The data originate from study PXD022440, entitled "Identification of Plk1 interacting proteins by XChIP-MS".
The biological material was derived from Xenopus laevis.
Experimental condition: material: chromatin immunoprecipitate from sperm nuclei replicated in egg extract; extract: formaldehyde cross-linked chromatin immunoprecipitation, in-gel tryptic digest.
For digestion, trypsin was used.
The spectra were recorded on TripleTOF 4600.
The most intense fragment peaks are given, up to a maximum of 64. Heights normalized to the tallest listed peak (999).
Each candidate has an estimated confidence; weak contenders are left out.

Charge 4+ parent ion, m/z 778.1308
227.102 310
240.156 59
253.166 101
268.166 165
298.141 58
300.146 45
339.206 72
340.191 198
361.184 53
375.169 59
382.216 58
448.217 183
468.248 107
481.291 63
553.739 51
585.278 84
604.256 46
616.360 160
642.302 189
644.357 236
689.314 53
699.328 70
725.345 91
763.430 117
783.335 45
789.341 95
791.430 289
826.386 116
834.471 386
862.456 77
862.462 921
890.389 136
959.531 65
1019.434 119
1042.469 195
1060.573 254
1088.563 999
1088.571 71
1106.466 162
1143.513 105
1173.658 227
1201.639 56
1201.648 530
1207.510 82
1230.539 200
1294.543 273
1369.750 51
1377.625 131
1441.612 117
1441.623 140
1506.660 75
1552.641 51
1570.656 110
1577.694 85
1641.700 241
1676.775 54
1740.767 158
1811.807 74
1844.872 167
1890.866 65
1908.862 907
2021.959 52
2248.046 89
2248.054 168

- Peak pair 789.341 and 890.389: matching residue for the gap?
  For a gap of 101.048, the match is threonine (T), with residue mass 101.048.

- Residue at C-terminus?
  Arginine (R).

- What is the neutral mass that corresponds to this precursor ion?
  3108.494 Da, i.e. (m/z − 1.00728) × 4.

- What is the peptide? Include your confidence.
  1) IRPNYFAPELPAVAEFSTSETM[+15.9949]GHSADR: 99%

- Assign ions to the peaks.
  b2-NH3 253.166, int(PAV) 268.166, int(APE) 298.141, int(PAVA) 339.206, int(PEL) 340.191, y3 361.184, int(PNY) 375.169, y4 448.217, int(PAVAE) 468.248, b4 481.291, y10++ 553.739, y5 585.278, y11++ 604.256, a5 616.360, y6 642.302, b5 644.357, a6 763.430, y7 789.341, b6 791.430, y8-CH4SO 826.386, a7 834.471, b7 862.456, y8 890.389, b8 959.531, y9 1019.434, y10-CH4SO 1042.469, a9 1060.573, b9 1088.563, y10 1106.466, y11-CH4SO 1143.513, a10 1173.658, b10 1201.639, y11 1207.510, y12-CH4SO 1230.539, y12 1294.543, b12 1369.750, y13-CH4SO 1377.625, y13 1441.612, y14-CH4SO 1506.660, y14-H2O 1552.641, y14 1570.656, y15-CH4SO 1577.694, y15 1641.700, y16-CH4SO 1676.775, y16 1740.767, y17 1811.807, y18-H2O 1890.866, y18 1908.862, y19 2021.959, y21 2248.046

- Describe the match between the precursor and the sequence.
  We calculate m/z 778.1226, so the error is +10.6 ppm.

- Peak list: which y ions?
  y3, y4, y5, y6, y7, y8, y9, y10, y11, y12, y13, y14, y15, y16, y17, y18, y19 and y21.

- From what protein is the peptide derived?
  Trifunctional enzyme subunit beta, mitochondrial (XELAEV_18028316mg, A0A974HKZ7), residues 198 to 225.